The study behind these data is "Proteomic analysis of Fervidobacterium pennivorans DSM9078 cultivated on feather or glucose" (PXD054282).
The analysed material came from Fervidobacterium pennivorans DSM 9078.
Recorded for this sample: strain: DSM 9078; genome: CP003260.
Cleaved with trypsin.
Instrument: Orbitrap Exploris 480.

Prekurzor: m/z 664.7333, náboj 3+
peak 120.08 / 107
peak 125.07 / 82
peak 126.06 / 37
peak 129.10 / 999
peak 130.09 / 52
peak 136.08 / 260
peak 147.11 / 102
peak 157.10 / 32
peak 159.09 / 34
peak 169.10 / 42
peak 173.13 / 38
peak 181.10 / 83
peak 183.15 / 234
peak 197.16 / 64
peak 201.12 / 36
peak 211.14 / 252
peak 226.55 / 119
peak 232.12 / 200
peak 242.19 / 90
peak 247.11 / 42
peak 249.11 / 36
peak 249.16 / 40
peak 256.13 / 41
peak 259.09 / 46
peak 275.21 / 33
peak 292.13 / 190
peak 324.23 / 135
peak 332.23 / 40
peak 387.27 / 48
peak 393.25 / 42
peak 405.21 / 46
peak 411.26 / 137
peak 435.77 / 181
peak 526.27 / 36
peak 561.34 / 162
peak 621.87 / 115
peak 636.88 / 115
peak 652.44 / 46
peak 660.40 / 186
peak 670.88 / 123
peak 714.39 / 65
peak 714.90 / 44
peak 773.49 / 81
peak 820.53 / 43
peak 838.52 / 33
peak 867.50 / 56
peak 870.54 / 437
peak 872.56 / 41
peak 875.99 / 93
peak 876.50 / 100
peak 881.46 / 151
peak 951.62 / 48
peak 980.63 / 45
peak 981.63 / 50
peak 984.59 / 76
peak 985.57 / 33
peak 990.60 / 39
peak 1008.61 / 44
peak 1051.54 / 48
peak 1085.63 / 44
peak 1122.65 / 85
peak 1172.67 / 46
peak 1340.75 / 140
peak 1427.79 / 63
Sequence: KIPLLSPASTNPLVTQGKK [99%]
Calculated monoisotopic mass: 1991.1779 Da
Taxon: Fervidobacterium pennivorans
Neutral mass: 1991.178 Da
Order taken from the database: K1-I2, P3-L5, P7-A8, T15-Q16
Identified fragments: y1-H2O = 129.10; y1-NH3 = 130.09; y1 = 147.11; b2 = 242.19; internal-SPA = 256.13; y2 = 275.21; internal-IPL = 324.23; y3 = 332.23; internal-PLLS = 411.26; y8(2+) = 435.77; y5 = 561.34; b6 = 652.44; y6 = 660.40; y13(2+) = 670.88; y14(2+) = 714.39; y7 = 773.49; b8 = 820.53; y17-NH3(2+) = 867.50; y8 = 870.54; y9 = 984.59; b10-H2O = 990.60; b10 = 1008.61; y10 = 1085.63; b11 = 1122.65; y11 = 1172.67; y13 = 1340.75; y14 = 1427.79